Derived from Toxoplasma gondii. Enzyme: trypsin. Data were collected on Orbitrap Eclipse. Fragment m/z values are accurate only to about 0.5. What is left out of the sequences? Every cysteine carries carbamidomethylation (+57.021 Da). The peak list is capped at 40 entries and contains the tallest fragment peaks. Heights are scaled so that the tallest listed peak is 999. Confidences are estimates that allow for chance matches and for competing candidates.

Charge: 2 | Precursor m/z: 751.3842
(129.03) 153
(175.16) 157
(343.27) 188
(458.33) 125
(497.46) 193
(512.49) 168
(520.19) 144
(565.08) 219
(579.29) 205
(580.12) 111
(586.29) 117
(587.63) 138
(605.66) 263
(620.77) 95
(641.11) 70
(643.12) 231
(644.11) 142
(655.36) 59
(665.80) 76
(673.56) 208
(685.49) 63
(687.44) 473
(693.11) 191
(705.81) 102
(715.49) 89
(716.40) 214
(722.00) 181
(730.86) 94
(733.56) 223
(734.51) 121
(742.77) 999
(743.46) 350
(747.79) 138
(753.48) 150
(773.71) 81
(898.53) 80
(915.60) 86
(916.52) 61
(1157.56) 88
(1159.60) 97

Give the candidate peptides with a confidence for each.
- KSELEAEESRPAR [secure, 99%]

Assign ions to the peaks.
[(175.16, "y1"), (343.27, "y3"), (458.33, "b4"), (579.29, "y10++"), (586.29, "y5"), (655.36, "b12-H2O++"), (687.44, "y12++"), (715.49, "y6"), (742.77, "p-H2O++"), (915.60, "y8"), (916.52, "b8"), (1157.56, "y10"), (1159.60, "b10")]